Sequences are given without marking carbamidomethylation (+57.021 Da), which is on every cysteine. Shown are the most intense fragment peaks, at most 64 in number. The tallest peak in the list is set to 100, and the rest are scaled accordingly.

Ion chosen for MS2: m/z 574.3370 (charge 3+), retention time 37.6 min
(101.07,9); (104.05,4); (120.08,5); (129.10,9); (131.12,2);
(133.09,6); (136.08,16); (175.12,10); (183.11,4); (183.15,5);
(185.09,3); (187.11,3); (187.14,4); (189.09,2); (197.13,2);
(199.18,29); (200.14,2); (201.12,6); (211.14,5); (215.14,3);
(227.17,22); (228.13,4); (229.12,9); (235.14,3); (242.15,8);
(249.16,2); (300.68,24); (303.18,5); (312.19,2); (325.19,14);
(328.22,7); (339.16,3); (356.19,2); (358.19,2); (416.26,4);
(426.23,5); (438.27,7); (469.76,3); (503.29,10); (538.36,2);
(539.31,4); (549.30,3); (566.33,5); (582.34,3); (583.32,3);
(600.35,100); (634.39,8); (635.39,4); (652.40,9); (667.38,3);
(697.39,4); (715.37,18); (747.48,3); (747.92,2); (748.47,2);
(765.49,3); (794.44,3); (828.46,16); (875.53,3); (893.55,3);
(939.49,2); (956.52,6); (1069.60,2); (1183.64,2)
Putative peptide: LLTPLNLQIDPSIQR, probability 0.99
Chemical formula: C77H133N21O23
Monoisotopic mass: 1719.9883 Da
Mass error: +0.5 ppm
Bonds covered: 12 of 14
Observed mass: 1719.989 Da
Matched peaks: 101.07 is imm(Q), 175.12 is y_1, 183.11 is internal-SI-18, 183.15 is internal-PL-28, 185.09 is internal-PS, 187.14 is internal-LT-28, 197.13 is internal-LT-18, 199.18 is a_2, 200.14 is internal-LN-28, 201.12 is internal-SI, 211.14 is internal-PL, 215.14 is internal-LT, 227.17 is b_2, 228.13 is internal-LN, 229.12 is internal-ID, 242.15 is internal-LQ, 300.68 is y_5^2, 303.18 is y_2, 312.19 is internal-LTP, 325.19 is internal-PLN, 328.22 is b_3, 356.19 is internal-NLQ, 358.19 is y_6^2, 416.26 is y_3, 426.23 is internal-TPLN, 438.27 is internal-PLNL, 469.76 is y_8-18^2, 503.29 is y_4, 538.36 is b_5, 566.33 is internal-PLNLQ, 582.34 is y_5-18, 583.32 is y_5-17, 600.35 is y_5, 634.39 is b_6-18, 652.40 is b_6, 697.39 is y_12^2, 715.37 is y_6, 747.48 is b_7-18, 747.92 is y_13^2, 765.49 is b_7, 828.46 is y_7, 875.53 is b_8-18, 893.55 is b_8, 939.49 is y_8-17, 956.52 is y_8, 1069.60 is y_9, 1183.64 is y_10

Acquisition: Sample species: Homo sapiens. Sample conditions: strain: HEK293; material: cells; extract: anti-FLAG immunoprecipitate; treatment: non-targeting siRNA. For these spectra the fragmentation method was HCD.